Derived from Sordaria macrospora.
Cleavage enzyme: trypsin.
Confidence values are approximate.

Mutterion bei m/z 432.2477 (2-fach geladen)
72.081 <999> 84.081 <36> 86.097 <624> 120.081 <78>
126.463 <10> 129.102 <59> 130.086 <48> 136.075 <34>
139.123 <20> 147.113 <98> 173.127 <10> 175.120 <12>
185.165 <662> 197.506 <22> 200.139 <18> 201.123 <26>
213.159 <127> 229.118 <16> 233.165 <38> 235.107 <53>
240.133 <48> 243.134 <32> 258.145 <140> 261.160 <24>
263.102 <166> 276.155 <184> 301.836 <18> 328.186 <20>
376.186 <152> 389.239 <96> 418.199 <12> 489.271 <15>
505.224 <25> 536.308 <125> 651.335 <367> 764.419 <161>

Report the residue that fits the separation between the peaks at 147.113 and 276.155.
The residue mass of glutamate (E) is 129.043, which matches the gap of 129.042.

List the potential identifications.
1. VLDFIEK - 99%

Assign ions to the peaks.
{"72.08": "imm V", "84.08": "imm K-NH3", "86.10": "imm L/I", "120.08": "imm F", "129.10": "y1-H2O", "130.09": "y1-NH3", "147.11": "y1", "185.17": "a2", "201.12": "LD-CO internal", "213.16": "b2", "229.12": "LD internal", "233.17": "FI-CO internal", "235.11": "DF-CO internal", "243.13": "IE internal", "258.15": "y2-H2O", "261.16": "FI internal", "263.10": "DF internal", "276.16": "y2", "328.19": "b3", "376.19": "LDF internal", "389.24": "y3", "489.27": "LDFI internal", "536.31": "y4", "651.34": "y5", "764.42": "y6"}